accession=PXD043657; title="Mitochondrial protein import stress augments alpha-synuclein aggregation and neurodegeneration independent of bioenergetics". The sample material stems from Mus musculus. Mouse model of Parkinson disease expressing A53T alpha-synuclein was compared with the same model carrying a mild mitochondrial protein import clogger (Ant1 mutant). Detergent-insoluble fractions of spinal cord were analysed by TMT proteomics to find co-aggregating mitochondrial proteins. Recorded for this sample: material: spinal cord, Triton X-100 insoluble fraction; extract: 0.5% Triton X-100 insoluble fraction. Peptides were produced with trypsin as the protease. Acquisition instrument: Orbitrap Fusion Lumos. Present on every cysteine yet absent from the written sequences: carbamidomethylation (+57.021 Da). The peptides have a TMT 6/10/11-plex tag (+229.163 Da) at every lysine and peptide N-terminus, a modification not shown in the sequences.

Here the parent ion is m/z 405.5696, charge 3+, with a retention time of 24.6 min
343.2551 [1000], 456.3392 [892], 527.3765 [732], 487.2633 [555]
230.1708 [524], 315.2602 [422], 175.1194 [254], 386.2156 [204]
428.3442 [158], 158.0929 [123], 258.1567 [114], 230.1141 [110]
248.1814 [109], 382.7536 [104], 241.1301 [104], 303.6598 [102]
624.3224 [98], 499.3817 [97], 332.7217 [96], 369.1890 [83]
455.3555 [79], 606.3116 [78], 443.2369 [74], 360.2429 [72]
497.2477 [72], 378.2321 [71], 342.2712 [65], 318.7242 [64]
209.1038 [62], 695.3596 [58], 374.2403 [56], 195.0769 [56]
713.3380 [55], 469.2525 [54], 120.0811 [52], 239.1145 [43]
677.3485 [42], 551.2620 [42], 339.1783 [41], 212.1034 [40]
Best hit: IIAHTQM[Oxidation]R
ID confidence: firm, 98%
Mods: oxidation on M7
Calculated mass: 1213.6804 Da
Matched intensity: 80%
Bond coverage: 5 of 7
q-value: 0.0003
From protein: Large ribosomal subunit protein uL3 (Rpl3, P27659)
Location: 162-169
Precursor neutral mass: 1213.687 Da
Annotated peaks: 158.0929 [y1-NH3]; 175.1194 [y1]; 209.1038 [AH internal]; 230.1141 [y5 3+]; 230.1708 [cleaved tag]; 239.1145 [HT internal]; 258.1567 [y2-CH4SO]; 315.2602 [a1]; 332.7217 [b4 2+]; 343.2551 [b1]; 374.2403 [b5-H2O 2+]; 386.2156 [y3-CH4SO]; 428.3442 [a2]; 456.3392 [b2]; 487.2633 [y4-CH4SO]; 499.3817 [a3]; 527.3765 [b3]; 551.2620 [y4]; 624.3224 [y5-CH4SO]; 695.3596 [y6-CH4SO]